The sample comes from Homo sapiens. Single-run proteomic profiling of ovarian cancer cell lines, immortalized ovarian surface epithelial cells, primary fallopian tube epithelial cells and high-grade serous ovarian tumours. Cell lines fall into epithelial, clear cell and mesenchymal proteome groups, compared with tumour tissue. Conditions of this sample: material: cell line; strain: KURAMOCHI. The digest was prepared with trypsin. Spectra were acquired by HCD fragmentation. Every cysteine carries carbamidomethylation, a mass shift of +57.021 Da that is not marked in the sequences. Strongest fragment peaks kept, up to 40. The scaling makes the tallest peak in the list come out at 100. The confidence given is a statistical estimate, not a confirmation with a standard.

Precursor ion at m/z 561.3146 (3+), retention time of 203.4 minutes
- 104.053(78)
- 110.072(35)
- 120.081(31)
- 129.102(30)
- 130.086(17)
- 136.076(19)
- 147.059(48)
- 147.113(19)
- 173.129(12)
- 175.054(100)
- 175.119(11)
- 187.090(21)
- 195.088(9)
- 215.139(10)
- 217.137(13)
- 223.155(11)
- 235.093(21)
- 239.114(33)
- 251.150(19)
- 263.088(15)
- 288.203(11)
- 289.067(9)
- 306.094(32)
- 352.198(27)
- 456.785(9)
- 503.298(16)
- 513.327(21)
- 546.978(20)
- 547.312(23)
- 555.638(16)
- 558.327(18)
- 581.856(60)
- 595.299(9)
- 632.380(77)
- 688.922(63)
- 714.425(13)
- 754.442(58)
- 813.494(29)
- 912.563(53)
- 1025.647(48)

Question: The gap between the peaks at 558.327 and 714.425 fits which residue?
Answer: The spacing of 156.098 matches arginine (R), whose residue mass is 156.101.

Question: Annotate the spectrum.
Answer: [(175.054, "b_1+"), (104.053, "imm. M"), (632.380, "y_12++"), (688.922, "y_13++"), (581.856, "y_11++"), (754.442, "y_14++"), (912.563, "y_9+"), (1025.647, "y_10+"), (147.059, "a_1+"), (110.072, "imm. H"), (239.114, "internal TH"), (306.094, "b_2+"), (129.102, "y_1-H2O+"), (813.494, "y_8+"), (352.198, "internal LTH"), (513.327, "y_10++"), (147.113, "y_1+"), (251.150, "internal HL"), (558.327, "y_6+"), (130.086, "y_1-NH3+"), (503.298, "y_14+++"), (555.638, "precursor-NH3+++"), (714.425, "y_7+"), (223.155, "internal HL-CO"), (215.139, "internal LT"), (456.785, "y_9++")]

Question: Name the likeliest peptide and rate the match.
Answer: {"[+43.0058]-MMLTHLVVRPGLGSK": 0.99}